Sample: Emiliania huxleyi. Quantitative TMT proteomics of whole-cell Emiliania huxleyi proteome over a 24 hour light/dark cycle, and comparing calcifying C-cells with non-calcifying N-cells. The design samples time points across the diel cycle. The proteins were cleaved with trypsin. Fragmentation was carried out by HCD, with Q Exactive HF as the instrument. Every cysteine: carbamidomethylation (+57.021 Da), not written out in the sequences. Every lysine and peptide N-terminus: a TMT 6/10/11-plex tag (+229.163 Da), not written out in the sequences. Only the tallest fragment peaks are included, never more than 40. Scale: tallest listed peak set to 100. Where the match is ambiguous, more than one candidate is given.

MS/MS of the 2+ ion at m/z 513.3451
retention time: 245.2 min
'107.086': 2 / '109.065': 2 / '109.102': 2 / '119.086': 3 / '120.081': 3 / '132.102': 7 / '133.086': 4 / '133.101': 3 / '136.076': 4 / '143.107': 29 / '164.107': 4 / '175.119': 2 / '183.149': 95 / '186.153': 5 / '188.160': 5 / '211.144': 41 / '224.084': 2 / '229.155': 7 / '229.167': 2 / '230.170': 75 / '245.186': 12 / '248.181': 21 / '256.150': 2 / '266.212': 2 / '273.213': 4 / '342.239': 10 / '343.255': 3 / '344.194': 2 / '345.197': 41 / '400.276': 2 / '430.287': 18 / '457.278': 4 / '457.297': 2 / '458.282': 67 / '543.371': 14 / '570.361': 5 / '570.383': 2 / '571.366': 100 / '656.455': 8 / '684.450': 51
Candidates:
1) DLLLPLL, very high
Mods: only the fixed ones
Molecular formula: C47[13C]4H89N8[15N]O12
Monoisotopic mass: 1024.6735 Da
Precursor error: +2.1 ppm
Explained intensity: 81%
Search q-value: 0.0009
Measured neutral mass: 1024.676 Da
Order not fixed by the main ion series: none
Ion assignments: 132.102 = y1, 183.149 = internal LP-CO, 211.144 = internal LP, 230.170 = cleaved tag, 245.186 = y2, 342.239 = y3, 345.197 = b1, 430.287 = a2, 458.282 = b2, 543.371 = a3, 571.366 = b3, 656.455 = a4, 684.450 = b4